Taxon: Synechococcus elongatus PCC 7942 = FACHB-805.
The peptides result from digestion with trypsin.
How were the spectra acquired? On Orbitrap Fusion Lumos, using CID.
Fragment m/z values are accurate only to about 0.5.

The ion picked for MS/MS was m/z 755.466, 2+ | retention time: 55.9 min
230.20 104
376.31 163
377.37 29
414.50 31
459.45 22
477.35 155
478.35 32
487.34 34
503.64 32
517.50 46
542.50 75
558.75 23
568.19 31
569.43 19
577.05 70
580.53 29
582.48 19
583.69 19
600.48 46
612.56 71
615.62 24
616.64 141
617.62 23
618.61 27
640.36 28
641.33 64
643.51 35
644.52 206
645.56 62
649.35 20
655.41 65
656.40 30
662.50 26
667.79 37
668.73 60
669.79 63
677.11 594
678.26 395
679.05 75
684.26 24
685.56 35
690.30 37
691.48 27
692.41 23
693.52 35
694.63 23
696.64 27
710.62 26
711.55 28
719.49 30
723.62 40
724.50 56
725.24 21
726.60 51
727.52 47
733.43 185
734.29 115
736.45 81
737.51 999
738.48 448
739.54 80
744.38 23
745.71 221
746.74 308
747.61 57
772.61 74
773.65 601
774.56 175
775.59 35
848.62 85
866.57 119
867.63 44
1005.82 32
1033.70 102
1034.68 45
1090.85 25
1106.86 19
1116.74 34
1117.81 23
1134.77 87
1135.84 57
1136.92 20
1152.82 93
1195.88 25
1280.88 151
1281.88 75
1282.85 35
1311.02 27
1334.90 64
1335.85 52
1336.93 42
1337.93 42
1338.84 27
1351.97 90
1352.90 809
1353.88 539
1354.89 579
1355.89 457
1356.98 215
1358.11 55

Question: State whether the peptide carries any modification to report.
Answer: Yes. Modification entry: a TMT 6/10/11-plex tag on the N-terminus, a TMT 6/10/11-plex tag on K2 and a TMT 6/10/11-plex tag on K7.

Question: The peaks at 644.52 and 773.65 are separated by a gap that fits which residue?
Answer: Peak-to-peak difference 129.13; matches glutamate (E), residue mass 129.04.

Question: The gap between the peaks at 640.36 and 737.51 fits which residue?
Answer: The gap is 97.15, which matches proline (P), residue mass 97.05.

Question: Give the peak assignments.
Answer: {"y1+": 376.31, "y2+": 477.35, "y3+": 640.36, "y4+": 737.51, "y5+": 866.57, "b2+": 644.52, "b3+": 773.65, "b5+": 1033.70, "b6+": 1134.77, "y2-H2O+": 459.45, "y4-H2O+": 719.49, "y5-H2O+": 848.62, "b6-H2O+": 1116.74, "a2+": 616.64, "precursor-H2O++": 746.74, "y1+ isotope": 377.37, "y2+ isotope": 478.35, "b2+ isotope": 645.56, "y4+ isotope": 738.48, "b3+ isotope": 774.56, "y5+ isotope": 867.63, "b5+ isotope": 1034.68, "b6+ isotope": 1135.84}

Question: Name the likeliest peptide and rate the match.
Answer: [TMT6plex]-GK[TMT6plex]EPYTK[TMT6plex]
ID confidence: almost certain, 99%

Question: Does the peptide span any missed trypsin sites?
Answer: 1; cleavage was missed after K2.

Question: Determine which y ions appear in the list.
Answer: y1, y2, y3, y4 and y5.

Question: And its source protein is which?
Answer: Aspartyl/glutamyl-tRNA(Asn/Gln) amidotransferase subunit B (gatB, Q31S19), residues 121 to 127 (other genes whose proteins hold it: 1).